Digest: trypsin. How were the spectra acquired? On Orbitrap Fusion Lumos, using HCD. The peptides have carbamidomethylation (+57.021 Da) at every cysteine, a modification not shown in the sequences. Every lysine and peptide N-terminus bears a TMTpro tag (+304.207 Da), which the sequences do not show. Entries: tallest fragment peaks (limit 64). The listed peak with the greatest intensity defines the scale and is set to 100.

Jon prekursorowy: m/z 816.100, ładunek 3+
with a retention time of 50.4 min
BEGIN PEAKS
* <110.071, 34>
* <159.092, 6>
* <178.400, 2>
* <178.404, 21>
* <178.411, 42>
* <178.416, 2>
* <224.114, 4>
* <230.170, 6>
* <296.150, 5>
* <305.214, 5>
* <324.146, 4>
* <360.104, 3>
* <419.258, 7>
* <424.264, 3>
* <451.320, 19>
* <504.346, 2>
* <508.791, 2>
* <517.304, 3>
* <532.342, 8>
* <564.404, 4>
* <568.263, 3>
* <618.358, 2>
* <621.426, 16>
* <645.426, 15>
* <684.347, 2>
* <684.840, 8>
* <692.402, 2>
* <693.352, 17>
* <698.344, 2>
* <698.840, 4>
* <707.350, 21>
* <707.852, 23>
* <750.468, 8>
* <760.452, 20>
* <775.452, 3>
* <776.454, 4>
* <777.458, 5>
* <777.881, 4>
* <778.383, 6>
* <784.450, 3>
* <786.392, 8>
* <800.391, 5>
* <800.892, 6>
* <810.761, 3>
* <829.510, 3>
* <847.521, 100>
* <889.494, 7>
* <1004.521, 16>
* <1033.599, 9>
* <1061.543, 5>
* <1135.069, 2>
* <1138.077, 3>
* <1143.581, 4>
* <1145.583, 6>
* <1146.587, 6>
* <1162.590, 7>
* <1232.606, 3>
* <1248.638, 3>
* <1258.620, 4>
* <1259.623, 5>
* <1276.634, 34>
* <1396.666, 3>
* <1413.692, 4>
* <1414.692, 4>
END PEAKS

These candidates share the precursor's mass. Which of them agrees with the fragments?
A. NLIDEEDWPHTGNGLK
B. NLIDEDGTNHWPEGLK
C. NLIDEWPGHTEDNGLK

Answer: B (NLIDEDGTNHWPEGLK). How many b and y ions does each candidate match? 8 for A, 20 for B and 8 for C.

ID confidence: 99%
Marked peaks: 847.521 y5, 110.071 imm H, 1276.634 b9, 707.852 b10^2 iso1, 707.350 b10^2, 760.452 b4, 451.320 y1, 1004.521 b6, 621.426 y3, 645.426 b3, 1033.599 y6, 532.342 b2, 750.468 y4, 1162.590 b8, 419.258 b1, 889.494 b5, 800.892 b11^2 iso1, 159.092 imm W, 1061.543 b7, 1259.623 b9-18 iso1, 800.391 b11^2, 305.214 tag ion, 296.150 int(HW-28), 1414.692 b10 iso1, 324.146 int(HW), 1413.692 b10, 564.404 y2, 1258.620 b9-18, 698.840 b10-17^2, 1248.638 a9, 517.304 y6^2, 829.510 y5-18, 424.264 y5^2, 360.104 int(DED), 1396.666 b10-17, 698.344 b10-18^2, 508.791 y6-17^2, 504.346 a2